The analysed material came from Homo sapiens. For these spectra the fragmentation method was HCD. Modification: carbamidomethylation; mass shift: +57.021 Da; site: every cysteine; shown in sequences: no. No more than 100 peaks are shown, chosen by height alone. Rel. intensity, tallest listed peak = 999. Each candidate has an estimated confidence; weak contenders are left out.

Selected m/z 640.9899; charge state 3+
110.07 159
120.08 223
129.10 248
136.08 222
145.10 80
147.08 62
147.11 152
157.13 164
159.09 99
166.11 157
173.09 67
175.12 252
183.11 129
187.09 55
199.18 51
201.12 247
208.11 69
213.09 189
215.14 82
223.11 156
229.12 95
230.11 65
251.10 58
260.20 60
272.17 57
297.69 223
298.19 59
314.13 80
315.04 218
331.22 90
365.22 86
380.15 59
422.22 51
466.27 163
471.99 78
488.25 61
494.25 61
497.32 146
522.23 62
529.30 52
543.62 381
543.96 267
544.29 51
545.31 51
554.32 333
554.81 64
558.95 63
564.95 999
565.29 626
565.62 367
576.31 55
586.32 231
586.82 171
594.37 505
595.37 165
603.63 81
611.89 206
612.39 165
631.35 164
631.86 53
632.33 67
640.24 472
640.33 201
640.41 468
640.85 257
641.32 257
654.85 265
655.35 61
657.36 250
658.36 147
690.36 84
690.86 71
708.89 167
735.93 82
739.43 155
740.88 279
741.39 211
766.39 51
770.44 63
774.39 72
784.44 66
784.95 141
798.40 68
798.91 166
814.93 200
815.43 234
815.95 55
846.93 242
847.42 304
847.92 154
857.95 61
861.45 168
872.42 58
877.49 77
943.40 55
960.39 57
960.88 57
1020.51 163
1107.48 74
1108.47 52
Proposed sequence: LDPDTAHPALM(+15.99)LSPDRR, probability 99%
Chemical formula: C81H133N25O27S; Calculated mass: 1919.9523 Da; Precursor mass error: -2.3 ppm; Bond coverage: 8 of 16; Source protein: E3 ubiquitin-protein ligase TRIM41 (TRIM41, Q8WV44); Protein positions: 435-451; Taxon: Homo sapiens; Measured neutral mass: 1919.948 Da
Fragment matches:
  175.12 y1
  331.22 y2
  166.11 y2^2
  586.32 y10^2
  654.85 y11^2
  690.36 y12^2
  740.88 y13^2
  798.40 y14^2
  846.93 y15^2
  564.95 y15^3
  229.12 b2
  554.32 y10-CH4SO^2
  708.89 y13-CH4SO^2
  814.93 y15-CH4SO^2
  201.12 a2
  110.07 imm(H)
  554.81 y10-CH4SO^2 isotope
  565.29 y15^3 isotope
  565.62 y15^3 2nd isotope
  586.82 y10^2 isotope
  655.35 y11^2 isotope
  690.86 y12^2 isotope
  741.39 y13^2 isotope
  815.43 y15-CH4SO^2 isotope
  847.42 y15^2 isotope
  847.92 y15^2 2nd isotope